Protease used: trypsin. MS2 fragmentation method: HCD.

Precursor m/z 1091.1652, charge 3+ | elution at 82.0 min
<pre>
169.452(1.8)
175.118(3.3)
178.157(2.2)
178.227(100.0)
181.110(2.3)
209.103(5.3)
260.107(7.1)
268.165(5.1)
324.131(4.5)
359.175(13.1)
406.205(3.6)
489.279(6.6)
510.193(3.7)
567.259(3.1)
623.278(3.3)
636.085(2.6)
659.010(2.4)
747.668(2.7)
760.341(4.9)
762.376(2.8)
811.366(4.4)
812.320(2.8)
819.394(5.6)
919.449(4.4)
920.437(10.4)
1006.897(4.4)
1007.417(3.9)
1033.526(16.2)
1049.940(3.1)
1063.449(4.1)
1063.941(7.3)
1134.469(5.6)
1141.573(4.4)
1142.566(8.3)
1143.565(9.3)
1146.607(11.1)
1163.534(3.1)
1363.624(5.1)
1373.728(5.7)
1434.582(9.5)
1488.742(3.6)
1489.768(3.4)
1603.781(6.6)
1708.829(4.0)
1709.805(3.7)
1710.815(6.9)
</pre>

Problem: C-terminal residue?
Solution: R = arginine.

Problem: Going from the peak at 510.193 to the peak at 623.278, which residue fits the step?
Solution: Observed difference: 113.085. Matching residue: leucine or isoleucine (L/I). Residue mass: 113.084.

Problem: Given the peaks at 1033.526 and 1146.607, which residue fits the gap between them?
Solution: That is a gap of 113.081, so it matches leucine or isoleucine (L/I) (residue mass 113.084).

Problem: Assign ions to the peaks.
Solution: {"y1": 175.118, "y4": 489.279, "y7": 762.376, "y8": 819.394, "y9": 920.437, "y10": 1033.526, "y11": 1146.607, "y13": 1373.728, "y14": 1488.742, "y15": 1603.781, "y17 2+": 919.449, "b2": 209.103, "b3": 324.131, "b5": 510.193, "b6": 623.278, "b7": 760.341, "b10": 1134.469, "b12": 1434.582, "b17 2+": 1006.897, "b18 2+": 1063.449, "a2": 181.110}

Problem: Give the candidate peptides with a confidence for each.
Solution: AHDADLHC[Carbamidomethyl]VDWNPHDDNLILTGSADNTVR (almost certain, 99%)